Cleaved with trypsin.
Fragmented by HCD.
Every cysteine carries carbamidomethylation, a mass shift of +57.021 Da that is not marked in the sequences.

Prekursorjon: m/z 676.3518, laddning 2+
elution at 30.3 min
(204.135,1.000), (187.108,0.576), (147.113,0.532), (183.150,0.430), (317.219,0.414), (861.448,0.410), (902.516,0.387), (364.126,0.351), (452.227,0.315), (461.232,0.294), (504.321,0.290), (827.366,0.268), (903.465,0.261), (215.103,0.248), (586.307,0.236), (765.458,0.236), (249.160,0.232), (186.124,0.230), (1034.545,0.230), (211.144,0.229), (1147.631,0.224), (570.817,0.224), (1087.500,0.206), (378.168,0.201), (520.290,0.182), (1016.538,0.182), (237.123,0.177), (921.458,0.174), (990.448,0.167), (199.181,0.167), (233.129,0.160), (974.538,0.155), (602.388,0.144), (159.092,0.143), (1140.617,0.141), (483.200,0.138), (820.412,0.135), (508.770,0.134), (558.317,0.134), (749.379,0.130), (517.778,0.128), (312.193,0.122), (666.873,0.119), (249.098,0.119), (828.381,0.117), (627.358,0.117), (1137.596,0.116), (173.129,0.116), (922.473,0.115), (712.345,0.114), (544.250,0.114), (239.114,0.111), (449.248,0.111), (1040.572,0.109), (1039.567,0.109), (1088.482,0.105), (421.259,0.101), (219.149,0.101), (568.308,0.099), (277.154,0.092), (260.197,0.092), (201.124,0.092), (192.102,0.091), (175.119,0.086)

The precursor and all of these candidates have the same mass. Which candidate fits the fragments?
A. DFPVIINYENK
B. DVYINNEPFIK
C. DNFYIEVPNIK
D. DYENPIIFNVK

(B)
b and y ions matched: 1 for A, 8 for B, 2 for C and 1 for D.

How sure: confident
Peak labels: 187.108 a2, 147.113 y1, 861.448 y7, 504.321 y4, 215.103 b2, 378.168 b3, 974.538 y8, 1137.596 y9, 260.197 y2